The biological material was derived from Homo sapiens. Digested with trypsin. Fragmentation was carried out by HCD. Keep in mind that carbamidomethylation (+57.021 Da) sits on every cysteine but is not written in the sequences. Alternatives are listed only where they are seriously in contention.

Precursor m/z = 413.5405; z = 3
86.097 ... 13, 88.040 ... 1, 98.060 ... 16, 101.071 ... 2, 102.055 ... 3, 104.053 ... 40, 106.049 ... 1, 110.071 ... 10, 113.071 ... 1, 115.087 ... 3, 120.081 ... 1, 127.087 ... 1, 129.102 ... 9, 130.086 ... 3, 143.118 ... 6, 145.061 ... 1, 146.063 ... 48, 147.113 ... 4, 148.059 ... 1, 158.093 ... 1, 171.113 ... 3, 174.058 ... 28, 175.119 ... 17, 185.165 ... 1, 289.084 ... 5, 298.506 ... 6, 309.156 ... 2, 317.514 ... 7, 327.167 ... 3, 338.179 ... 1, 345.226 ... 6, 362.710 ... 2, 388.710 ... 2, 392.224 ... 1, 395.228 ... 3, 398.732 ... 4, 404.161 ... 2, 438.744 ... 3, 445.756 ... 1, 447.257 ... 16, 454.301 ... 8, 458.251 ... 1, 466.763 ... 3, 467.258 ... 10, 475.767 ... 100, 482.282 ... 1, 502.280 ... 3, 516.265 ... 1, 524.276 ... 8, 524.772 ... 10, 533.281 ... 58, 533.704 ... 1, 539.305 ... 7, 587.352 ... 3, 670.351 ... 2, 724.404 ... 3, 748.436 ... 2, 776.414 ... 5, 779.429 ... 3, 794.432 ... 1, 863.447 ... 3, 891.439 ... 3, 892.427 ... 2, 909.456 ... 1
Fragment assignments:
| m/z | ion |
|---|---|
| 175.12 | y1+ |
| 345.23 | y3+ |
| 482.28 | y4+ |
| 539.31 | y5+ |
| 398.73 | y7++ |
| 447.26 | y8++ |
| 298.51 | y8+++ |
| 475.77 | y9++ |
| 317.51 | y9+++ |
| 533.28 | y10++ |
| 174.06 | b1+ |
| 289.08 | b2+ |
| 158.09 | y1-NH3+ |
| 779.43 | y7-NH3+ |
| 438.74 | y8-NH3++ |
| 466.76 | y9-H2O++ |
| 467.26 | y9-NH3++ |
| 524.28 | y10-H2O++ |
| 524.77 | y10-NH3++ |
| 146.06 | a1+ |
| 143.12 | int(GL-CO) |
| 171.11 | int(GL) |
| 86.10 | imm(L/I) |
| 88.04 | imm(D) |
| 104.05 | imm(M) |
| 110.07 | imm(H) |
Assignment: [Acetyl]-MDGPTRGHGLR
Estimated confidence: 99%
Mods: acetylation on the N-terminus
Formula: C50H83N19O16S
Calculated mass: 1237.5986 Da
Error: +0.9 ppm
Matched intensity: 80%
Protein's organism: Homo sapiens